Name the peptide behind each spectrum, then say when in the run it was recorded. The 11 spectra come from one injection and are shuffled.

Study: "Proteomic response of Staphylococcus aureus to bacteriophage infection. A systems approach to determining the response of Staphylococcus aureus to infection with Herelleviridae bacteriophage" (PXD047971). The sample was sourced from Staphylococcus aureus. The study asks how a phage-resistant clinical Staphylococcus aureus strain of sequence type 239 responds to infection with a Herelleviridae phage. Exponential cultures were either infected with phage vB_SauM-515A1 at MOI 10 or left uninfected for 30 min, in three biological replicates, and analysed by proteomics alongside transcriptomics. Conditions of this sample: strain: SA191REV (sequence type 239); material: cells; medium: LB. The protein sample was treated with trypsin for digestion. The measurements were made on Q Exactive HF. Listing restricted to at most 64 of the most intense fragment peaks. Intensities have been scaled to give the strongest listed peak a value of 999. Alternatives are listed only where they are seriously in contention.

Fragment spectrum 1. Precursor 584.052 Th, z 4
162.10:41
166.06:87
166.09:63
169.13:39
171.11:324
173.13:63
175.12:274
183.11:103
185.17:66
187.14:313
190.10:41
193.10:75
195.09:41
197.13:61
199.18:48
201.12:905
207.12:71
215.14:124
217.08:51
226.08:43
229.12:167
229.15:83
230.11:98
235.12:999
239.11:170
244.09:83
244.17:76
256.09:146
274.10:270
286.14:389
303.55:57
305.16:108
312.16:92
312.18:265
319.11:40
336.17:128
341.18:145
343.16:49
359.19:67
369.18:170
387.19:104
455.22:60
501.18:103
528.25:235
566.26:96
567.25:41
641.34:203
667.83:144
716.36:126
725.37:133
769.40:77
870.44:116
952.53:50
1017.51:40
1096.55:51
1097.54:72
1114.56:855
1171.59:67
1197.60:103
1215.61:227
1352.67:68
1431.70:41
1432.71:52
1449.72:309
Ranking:
1) GIDIGDTIVPHTPFTQLSEHR (0.99)
Matched peaks: 175.12 y1; 312.18 y2; 528.25 y4; 641.34 y5; 769.40 y6; 870.44 y7; 1017.51 y8; 1114.56 y9; 1215.61 y10; 1352.67 y11; 1449.72 y12; 725.37 y12²⁺; 171.11 b2; 286.14 b3; 1096.55 y9-H2O; 1097.54 y9-NH3; 1197.60 y10-H2O; 667.83 y11-H2O²⁺; 1431.70 y12-H2O; 1432.71 y12-NH3; 716.36 y12-H2O²⁺; 169.13 int(VP-CO); 173.13 int(LS-CO); 183.11 int(LS-H2O); 187.14 int(TI-CO); 197.13 int(VP); 201.12 int(LS); 207.12 int(PH-CO); 215.14 int(TI); 217.08 int(DT); 229.12 int(ID); 230.11 int(TQ); 235.12 int(PH); 239.11 int(HT); 256.09 int(GDT-H2O); 274.10 int(GDT); 336.17 int(PHT); 387.19 int(IGDT)
tR = 87.7 min

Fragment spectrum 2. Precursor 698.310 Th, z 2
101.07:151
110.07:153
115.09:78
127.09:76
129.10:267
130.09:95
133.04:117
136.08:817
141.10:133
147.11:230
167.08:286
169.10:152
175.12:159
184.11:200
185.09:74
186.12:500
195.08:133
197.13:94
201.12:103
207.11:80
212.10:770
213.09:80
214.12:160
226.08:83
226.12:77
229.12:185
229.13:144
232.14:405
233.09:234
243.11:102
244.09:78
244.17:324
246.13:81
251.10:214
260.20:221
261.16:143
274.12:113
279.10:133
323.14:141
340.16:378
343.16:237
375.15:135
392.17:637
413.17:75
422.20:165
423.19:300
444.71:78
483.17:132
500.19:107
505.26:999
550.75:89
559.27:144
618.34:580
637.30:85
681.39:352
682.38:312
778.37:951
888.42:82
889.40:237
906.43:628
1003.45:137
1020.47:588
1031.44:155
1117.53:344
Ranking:
1) YDPNQC[+57.0215]ILC[+57.0215]GR (0.99)
Matched peaks: 175.12 y1; 232.14 y2; 392.17 y3; 505.26 y4; 618.34 y5; 778.37 y6; 906.43 y7; 1020.47 y8; 1117.53 y9; 559.27 y9²⁺; 279.10 b2; 375.15 y3-NH3; 889.40 y7-NH3; 1003.45 y8-NH3; 550.75 y9-NH3²⁺; 251.10 a2; 184.11 int(PN-CO); 185.09 int(DP-CO); 212.10 int(PN); 213.09 int(DP); 243.11 int(NQ); 246.13 int(C[+57.0215]I-CO); 274.12 int(C[+57.0215]I); 340.16 int(PNQ); 500.19 int(PNQC[+57.0215]); 101.07 immonium Q; 133.04 immonium C(cam); 136.08 immonium Y
tR = 60.2 min

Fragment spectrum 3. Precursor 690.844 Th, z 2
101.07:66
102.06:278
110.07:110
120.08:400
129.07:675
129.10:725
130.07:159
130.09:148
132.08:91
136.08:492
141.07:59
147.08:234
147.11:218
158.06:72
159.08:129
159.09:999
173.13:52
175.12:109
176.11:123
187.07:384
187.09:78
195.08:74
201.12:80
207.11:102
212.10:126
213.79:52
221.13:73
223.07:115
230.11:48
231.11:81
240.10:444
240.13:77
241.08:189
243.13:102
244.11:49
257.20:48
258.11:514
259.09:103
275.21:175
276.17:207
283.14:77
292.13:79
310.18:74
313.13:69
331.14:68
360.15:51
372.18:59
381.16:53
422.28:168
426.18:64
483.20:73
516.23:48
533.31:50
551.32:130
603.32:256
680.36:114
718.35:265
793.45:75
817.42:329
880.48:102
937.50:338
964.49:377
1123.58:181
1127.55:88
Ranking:
1) EQWGSLEEFKK (0.99)
Matched peaks: 147.11 y1; 275.21 y2; 422.28 y3; 551.32 y4; 680.36 y5; 793.45 y6; 880.48 y7; 937.50 y8; 1123.58 y9; 258.11 b2; 129.10 y1-H2O; 130.09 y1-NH3; 257.20 y2-H2O; 533.31 y4-H2O; 240.10 b2-H2O; 241.08 b2-NH3; 426.18 b3-H2O; 483.20 b4-H2O; 102.06 a1; 230.11 a2; 173.13 int(SL-CO); 201.12 int(SL); 243.13 int(LE); 244.11 int(WG); 259.09 int(EE); 276.17 int(FK); 313.13 int(WGS-H2O); 331.14 int(WGS); 372.18 int(LEE); 101.07 immonium Q; 120.08 immonium F; 159.09 immonium W
tR = 64.6 min

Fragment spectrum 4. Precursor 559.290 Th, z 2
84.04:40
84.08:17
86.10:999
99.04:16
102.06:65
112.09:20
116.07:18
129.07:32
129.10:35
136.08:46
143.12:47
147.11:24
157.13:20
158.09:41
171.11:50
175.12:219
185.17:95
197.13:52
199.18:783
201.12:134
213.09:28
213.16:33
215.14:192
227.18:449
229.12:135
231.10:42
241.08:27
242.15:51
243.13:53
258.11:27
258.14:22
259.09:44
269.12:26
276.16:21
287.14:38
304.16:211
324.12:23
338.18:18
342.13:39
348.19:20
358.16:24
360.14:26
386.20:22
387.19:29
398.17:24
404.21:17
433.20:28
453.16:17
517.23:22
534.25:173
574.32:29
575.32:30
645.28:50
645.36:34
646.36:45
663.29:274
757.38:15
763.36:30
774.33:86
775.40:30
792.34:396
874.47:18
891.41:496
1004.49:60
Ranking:
1) LLVEETEER (0.99)
Matched peaks: 175.12 y1; 304.16 y2; 433.20 y3; 534.25 y4; 663.29 y5; 792.34 y6; 891.41 y7; 1004.49 y8; 227.18 b2; 158.09 y1-NH3; 287.14 y2-NH3; 517.23 y4-NH3; 645.28 y5-H2O; 774.33 y6-H2O; 199.18 a2; 185.17 int(LV-CO); 201.12 int(VE-CO); 213.09 int(ET-H2O); 213.16 int(LV); 229.12 int(VE); 231.10 int(ET); 241.08 int(EE-H2O); 259.09 int(EE); 342.13 int(EET-H2O); 358.16 int(VEE); 360.14 int(EET); 84.04 immonium E-H2O; 86.10 immonium L/I; 102.06 immonium E; 112.09 immonium R-NH3
tR = 52.5 min

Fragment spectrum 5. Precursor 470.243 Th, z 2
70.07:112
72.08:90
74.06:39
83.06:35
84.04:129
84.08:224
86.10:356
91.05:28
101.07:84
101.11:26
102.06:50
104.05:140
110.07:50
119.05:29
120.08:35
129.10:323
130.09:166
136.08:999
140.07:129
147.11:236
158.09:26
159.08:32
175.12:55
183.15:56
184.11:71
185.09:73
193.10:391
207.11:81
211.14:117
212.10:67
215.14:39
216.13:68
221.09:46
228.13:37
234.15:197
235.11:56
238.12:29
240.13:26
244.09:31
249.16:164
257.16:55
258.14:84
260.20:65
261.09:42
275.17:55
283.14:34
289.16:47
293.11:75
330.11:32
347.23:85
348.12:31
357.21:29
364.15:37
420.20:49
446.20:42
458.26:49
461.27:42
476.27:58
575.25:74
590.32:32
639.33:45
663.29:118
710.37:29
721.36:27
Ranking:
1) QTAYELSK (0.99)
Matched peaks: 147.11 y1; 234.15 y2; 347.23 y3; 476.27 y4; 639.33 y5; 710.37 y6; 129.10 y1-H2O; 130.09 y1-NH3; 216.13 y2-H2O; 458.26 y4-H2O; 212.10 b2-H2O; 283.14 b3-H2O; 446.20 b4-H2O; 575.25 b5-H2O; 101.07 a1; 207.11 int(AY-CO); 235.11 int(AY); 293.11 int(YE); 364.15 int(AYE); 74.06 immonium T; 84.04 immonium E-H2O; 84.08 immonium K-NH3; 86.10 immonium L/I; 101.11 immonium K; 102.06 immonium E; 136.08 immonium Y
tR = 42.0 min

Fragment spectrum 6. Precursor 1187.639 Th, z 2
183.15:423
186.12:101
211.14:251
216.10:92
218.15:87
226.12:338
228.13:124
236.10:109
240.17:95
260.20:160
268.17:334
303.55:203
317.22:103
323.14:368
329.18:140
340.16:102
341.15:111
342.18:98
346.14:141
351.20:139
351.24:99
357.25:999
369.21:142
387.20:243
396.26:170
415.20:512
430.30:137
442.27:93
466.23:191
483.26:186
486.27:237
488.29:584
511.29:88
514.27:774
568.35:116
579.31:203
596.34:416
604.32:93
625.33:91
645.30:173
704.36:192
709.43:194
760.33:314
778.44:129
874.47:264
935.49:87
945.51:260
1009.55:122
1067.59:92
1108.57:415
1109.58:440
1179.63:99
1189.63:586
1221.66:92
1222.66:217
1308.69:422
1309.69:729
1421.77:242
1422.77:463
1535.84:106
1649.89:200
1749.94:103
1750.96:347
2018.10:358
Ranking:
1) DNKPGITNLISIYAGLTDMPIK (0.98)
Matched peaks: 260.20 y2; 357.25 y3; 488.29 y4; 704.36 y6; 874.47 y8; 945.51 y9; 1108.57 y10; 1221.66 y11; 1308.69 y12; 1421.77 y13; 1749.94 y16; 625.33 b6; 340.16 b3-H2O; 341.15 b3-NH3; 935.49 b9-H2O; 268.17 int(PGI); 329.18 int(ITN); 342.18 int(MPI); 369.21 int(PGIT); 396.26 int(KPGI); 442.27 int(ITNL); 483.26 int(PGITN); 596.34 int(PGITNL); 1109.58 y10 iso1
tR = 117.7 min

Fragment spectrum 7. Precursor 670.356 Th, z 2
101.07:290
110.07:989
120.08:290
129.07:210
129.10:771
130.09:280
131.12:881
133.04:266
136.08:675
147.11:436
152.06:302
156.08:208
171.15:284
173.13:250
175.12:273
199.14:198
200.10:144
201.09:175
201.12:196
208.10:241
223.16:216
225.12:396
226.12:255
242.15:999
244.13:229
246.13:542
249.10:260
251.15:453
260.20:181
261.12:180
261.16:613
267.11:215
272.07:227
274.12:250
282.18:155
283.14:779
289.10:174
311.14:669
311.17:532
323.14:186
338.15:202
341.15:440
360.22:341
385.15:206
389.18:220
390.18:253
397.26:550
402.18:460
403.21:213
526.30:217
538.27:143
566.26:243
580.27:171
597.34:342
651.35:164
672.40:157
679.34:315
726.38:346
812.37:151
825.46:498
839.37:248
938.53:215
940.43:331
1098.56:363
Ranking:
1) IQC[+57.0215]IVEAEHLK (0.99)
Matched peaks: 147.11 y1; 260.20 y2; 397.26 y3; 526.30 y4; 597.34 y5; 726.38 y6; 938.53 y8; 1098.56 y9; 242.15 b2; 402.18 b3; 129.10 y1-H2O; 130.09 y1-NH3; 225.12 b2-NH3; 385.15 b3-NH3; 338.15 int(AEH); 101.07 immonium Q; 110.07 immonium H; 133.04 immonium C(cam)
tR = 56.1 min

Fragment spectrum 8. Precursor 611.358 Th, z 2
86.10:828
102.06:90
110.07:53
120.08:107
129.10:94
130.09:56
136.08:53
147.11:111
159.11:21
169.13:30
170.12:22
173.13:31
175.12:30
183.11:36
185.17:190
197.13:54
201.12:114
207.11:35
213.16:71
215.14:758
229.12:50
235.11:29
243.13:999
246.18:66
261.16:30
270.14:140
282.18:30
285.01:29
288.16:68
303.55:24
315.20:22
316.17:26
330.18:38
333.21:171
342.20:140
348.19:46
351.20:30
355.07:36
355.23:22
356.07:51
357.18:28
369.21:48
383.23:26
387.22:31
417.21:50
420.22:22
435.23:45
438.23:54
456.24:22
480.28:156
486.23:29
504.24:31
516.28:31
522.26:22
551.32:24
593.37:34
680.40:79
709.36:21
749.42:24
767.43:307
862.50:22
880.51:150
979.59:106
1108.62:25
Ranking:
1) LEVISSLFSVK (0.99)
Matched peaks: 147.11 y1; 246.18 y2; 333.21 y3; 480.28 y4; 593.37 y5; 680.40 y6; 767.43 y7; 880.51 y8; 979.59 y9; 1108.62 y10; 243.13 b2; 342.20 b3; 129.10 y1-H2O; 130.09 y1-NH3; 315.20 y3-H2O; 749.42 y7-H2O; 862.50 y8-H2O; 215.14 a2; 173.13 int(IS-CO); 183.11 int(IS-H2O); 185.17 int(VI-CO); 201.12 int(IS); 207.11 int(FS-CO); 213.16 int(VI); 229.12 int(EV); 235.11 int(FS); 261.16 int(LF); 270.14 int(ISS-H2O); 288.16 int(ISS); 330.18 int(SLF-H2O); 348.19 int(SLF); 387.22 int(VISS); 435.23 int(SSLF); 86.10 immonium L/I; 102.06 immonium E; 120.08 immonium F
tR = 99.3 min

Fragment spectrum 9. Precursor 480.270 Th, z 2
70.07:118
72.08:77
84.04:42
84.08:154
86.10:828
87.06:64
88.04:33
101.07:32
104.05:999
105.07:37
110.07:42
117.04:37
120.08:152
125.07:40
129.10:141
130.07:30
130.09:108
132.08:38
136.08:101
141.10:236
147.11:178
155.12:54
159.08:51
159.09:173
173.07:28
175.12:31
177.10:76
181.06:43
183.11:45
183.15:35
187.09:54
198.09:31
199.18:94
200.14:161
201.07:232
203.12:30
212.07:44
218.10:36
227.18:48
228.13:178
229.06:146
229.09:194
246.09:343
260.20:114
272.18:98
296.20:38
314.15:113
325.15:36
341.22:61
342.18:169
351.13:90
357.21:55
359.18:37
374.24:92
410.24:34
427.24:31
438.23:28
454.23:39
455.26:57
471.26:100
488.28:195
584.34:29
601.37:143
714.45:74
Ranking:
1) MNLLNNLK (0.99)
Matched peaks: 147.11 y1; 260.20 y2; 374.24 y3; 488.28 y4; 601.37 y5; 714.45 y6; 246.09 b2; 359.18 b3; 129.10 y1-H2O; 130.09 y1-NH3; 357.21 y3-NH3; 584.34 y5-NH3; 229.06 b2-NH3; 218.10 a2; 199.18 int(LL-CO); 200.14 int(NL-CO); 227.18 int(LL); 228.13 int(NL); 229.09 int(NN); 341.22 int(NLL); 342.18 int(LNN); 455.26 int(NLLN); 84.08 immonium K-NH3; 86.10 immonium L/I; 87.06 immonium N; 104.05 immonium M
tR = 71.7 min

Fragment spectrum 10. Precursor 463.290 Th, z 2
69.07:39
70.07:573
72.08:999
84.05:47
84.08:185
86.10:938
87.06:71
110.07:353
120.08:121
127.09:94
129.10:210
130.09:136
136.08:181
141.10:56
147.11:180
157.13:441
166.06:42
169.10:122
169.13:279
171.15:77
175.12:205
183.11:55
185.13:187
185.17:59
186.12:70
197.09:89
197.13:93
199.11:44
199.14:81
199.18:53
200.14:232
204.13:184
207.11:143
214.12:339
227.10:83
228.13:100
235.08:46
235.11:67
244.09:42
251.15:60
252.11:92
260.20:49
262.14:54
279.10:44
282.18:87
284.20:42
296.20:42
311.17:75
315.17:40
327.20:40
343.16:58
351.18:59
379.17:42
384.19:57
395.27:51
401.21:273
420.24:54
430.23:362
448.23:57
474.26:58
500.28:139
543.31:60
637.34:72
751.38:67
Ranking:
1) AIVVIPEGK (0.99)
Matched peaks: 147.11 y1; 204.13 y2; 430.23 y4; 543.31 y5; 185.13 b2; 284.20 b3; 129.10 y1-H2O; 130.09 y1-NH3; 186.12 y2-H2O; 315.17 y3-H2O; 157.13 a2; 171.15 int(VV-CO); 199.11 int(PE-CO); 199.14 int(VV); 227.10 int(PE); 70.07 immonium P; 72.08 immonium V; 84.05 immonium E-H2O; 84.08 immonium K-NH3; 86.10 immonium L/I
tR = 63.6 min

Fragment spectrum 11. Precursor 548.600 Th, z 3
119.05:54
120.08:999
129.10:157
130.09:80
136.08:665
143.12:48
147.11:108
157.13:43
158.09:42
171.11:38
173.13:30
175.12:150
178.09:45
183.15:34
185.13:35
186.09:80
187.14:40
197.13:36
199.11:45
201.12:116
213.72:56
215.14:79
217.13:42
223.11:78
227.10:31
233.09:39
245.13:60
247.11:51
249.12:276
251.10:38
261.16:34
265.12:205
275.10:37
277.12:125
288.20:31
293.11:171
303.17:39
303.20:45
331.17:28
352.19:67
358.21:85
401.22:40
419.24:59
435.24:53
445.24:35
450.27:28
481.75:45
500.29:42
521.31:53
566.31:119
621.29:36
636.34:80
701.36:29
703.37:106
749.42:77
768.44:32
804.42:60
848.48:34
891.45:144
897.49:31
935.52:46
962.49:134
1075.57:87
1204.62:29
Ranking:
1) FEYELASTHFMLR (0.99)
Matched peaks: 175.12 y1; 288.20 y2; 419.24 y3; 566.31 y4; 703.37 y5; 352.19 y5²⁺; 804.42 y6; 891.45 y7; 962.49 y8; 481.75 y8²⁺; 1075.57 y9; 1204.62 y10; 277.12 b2; 158.09 y1-NH3; 249.12 a2; 157.13 int(LA-CO); 185.13 int(LA); 265.12 int(EY-CO); 275.10 int(EY-H2O); 293.11 int(EY); 120.08 immonium F; 136.08 immonium Y
tR = 85.3 min